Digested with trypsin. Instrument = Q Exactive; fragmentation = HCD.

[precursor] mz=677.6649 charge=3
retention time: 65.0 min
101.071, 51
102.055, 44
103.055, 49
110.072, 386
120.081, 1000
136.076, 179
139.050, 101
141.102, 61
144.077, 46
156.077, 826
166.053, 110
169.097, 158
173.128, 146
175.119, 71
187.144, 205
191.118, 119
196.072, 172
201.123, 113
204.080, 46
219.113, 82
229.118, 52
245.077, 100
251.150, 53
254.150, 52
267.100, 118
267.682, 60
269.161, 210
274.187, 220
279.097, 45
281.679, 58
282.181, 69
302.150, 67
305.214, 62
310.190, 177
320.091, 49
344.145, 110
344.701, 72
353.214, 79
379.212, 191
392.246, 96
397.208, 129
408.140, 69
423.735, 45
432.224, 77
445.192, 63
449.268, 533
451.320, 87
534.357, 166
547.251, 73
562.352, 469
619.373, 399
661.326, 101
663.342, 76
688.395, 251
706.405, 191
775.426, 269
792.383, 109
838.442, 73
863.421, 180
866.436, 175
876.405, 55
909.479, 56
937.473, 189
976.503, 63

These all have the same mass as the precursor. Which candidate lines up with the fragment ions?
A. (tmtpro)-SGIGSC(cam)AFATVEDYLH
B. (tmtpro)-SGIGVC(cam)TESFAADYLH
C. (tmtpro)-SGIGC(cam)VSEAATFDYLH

Candidate A: (tmtpro)-SGIGSC(cam)AFATVEDYLH.

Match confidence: 99%
Peak identities:
ion	m/z
y1 +H	156.077
y2 +L	269.161
y3 +Y	432.224
y4 +D	547.251
y7 +TVE	876.405
b1 +(tmtpro)-S	392.246
b2 +G	449.268
b3 +I	562.352
b4 +G	619.373
b5 +S	706.405
b6 +C(cam)	866.436
b7 +A	937.473
y2-H2O	251.150
b5-H2O	688.395
a3	534.357
a6	838.442
a7	909.479
internal TV-CO	173.128
internal AF-CO	191.118
internal TV	201.123
internal AF	219.113
internal VE	229.118
internal ED	245.077
internal DY	279.097
internal VED	344.145
internal EDY	408.140
internal TVED	445.192
imm(E)	102.055
imm(H)	110.072
imm(F)	120.081
imm(Y)	136.076
whole tag	305.214